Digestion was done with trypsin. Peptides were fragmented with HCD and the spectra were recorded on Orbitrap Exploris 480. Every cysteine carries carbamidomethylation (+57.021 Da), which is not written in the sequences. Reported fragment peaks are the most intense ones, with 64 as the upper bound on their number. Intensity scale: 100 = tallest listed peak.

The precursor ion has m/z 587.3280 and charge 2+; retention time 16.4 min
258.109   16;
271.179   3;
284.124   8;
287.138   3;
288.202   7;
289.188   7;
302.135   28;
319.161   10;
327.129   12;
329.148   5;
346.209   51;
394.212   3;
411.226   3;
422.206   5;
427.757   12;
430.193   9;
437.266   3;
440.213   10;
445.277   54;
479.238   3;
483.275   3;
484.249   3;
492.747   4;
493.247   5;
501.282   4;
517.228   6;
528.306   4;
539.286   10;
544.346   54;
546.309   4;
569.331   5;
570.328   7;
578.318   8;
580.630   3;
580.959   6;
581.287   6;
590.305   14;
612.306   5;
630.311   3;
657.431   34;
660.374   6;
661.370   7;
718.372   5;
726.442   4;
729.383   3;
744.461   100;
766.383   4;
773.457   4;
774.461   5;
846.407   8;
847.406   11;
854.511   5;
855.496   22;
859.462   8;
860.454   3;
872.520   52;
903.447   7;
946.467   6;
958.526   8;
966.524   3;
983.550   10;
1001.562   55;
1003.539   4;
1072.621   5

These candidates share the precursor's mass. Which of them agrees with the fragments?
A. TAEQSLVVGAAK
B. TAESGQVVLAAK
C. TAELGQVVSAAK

Option A: TAEQSLVVGAAK.

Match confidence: almost certain
Peak identities:
744.461 y8
1001.562 y10
445.277 y5
544.346 y6
872.520 y9
346.209 y4
657.431 y7
302.135 b3
855.496 y9-NH3
258.109 internal EQ
427.757 y9-H2O 2+
983.550 y10-H2O
430.193 b4
578.318 parent-H2O 2+
284.124 b3-H2O
289.188 y3
517.228 b5
329.148 internal AEQ
854.511 y9-H2O
612.306 b6-H2O
726.442 y8-H2O
501.282 y10 2+
271.179 y3-H2O
729.383 b7
630.311 b6